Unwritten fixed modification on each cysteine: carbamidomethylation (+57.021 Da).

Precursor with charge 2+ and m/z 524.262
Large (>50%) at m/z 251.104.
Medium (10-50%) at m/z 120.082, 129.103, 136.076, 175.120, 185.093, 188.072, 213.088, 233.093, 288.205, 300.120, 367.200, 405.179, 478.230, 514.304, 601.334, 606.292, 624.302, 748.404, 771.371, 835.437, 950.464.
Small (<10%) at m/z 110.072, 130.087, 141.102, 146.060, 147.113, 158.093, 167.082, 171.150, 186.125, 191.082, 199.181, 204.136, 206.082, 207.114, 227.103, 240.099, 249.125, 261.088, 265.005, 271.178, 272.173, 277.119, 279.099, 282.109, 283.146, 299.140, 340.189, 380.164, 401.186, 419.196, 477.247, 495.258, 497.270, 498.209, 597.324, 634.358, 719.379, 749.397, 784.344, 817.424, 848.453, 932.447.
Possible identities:
1) PDSFSPELR | 0.99
Backbone bonds with an ion: 7 of 8
Stretches of unproven order: P6-E7
Interpreted peaks: 175.12 (y1), 288.21 (y2), 514.30 (y4), 601.33 (y5), 748.40 (y6), 835.44 (y7), 950.46 (y8), 213.09 (b2), 300.12 (b3), 158.09 (y1-NH3), 271.18 (y2-NH3), 497.27 (y4-NH3), 817.42 (y7-H2O), 932.45 (y8-H2O), 282.11 (b3-H2O), 185.09 (a2), 227.10 (int. PE), 340.19 (int. PEL), 419.20 (int. SFSP), 120.08 (F immonium)

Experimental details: Species sampled: Homo sapiens. The spectra were recorded with HCD fragmentation.